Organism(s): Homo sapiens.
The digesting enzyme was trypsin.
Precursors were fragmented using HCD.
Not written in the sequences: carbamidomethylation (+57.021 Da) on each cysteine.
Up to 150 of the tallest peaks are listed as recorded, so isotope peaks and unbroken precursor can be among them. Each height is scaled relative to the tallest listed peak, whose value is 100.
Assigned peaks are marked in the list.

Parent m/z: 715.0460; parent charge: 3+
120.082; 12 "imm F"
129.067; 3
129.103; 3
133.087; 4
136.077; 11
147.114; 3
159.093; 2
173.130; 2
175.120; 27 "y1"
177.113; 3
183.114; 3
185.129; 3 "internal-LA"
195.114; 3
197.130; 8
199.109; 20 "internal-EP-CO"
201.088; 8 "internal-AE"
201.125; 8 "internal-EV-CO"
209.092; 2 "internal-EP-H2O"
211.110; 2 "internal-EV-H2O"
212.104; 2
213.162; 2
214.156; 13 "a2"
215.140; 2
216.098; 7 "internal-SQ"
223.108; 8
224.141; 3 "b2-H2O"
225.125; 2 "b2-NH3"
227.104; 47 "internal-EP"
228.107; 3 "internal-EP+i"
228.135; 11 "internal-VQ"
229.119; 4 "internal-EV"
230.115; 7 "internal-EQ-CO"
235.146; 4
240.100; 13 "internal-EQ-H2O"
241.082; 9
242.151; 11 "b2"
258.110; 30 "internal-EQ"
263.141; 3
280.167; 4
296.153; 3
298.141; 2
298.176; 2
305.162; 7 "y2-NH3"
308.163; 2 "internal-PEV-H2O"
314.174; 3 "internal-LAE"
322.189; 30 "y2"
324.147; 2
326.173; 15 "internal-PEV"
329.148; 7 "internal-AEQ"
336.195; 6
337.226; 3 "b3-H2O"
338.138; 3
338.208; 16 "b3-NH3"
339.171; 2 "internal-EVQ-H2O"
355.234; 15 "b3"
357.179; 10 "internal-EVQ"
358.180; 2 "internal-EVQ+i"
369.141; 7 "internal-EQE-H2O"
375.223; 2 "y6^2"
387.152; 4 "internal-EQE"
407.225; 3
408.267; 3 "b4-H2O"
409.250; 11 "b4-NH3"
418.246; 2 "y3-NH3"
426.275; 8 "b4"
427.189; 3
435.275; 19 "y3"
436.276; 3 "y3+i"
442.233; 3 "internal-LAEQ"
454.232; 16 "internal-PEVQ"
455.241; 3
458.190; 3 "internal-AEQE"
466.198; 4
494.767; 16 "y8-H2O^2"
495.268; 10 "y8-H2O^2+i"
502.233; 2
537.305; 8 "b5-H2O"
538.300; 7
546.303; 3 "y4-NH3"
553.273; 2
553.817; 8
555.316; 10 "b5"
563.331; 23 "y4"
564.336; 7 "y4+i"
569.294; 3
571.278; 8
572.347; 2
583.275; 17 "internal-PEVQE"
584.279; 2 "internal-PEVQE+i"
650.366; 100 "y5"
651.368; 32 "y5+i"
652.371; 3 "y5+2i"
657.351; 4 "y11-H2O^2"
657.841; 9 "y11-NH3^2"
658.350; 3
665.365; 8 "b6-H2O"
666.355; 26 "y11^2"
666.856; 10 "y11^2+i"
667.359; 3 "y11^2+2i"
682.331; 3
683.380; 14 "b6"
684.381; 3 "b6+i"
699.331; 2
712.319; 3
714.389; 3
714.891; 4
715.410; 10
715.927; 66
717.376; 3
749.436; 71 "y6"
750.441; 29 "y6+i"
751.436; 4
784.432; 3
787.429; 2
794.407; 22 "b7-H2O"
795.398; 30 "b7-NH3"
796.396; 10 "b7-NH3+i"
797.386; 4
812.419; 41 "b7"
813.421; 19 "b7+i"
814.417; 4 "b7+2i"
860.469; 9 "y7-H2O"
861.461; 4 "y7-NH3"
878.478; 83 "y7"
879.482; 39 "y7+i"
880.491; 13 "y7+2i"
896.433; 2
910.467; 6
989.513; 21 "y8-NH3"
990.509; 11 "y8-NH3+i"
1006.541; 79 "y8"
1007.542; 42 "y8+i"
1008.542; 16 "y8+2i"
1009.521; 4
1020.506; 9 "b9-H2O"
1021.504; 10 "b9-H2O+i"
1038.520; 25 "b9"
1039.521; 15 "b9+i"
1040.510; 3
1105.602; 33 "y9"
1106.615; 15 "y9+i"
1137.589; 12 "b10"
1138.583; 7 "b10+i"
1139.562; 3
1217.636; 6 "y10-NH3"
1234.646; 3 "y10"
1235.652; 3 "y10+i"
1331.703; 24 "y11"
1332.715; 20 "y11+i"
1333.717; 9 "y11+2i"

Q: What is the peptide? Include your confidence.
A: QLLAEQEPEVQEVSQLFR, very strong

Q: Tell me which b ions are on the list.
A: b2, b3, b4, b5, b6, b7, b9 and b10.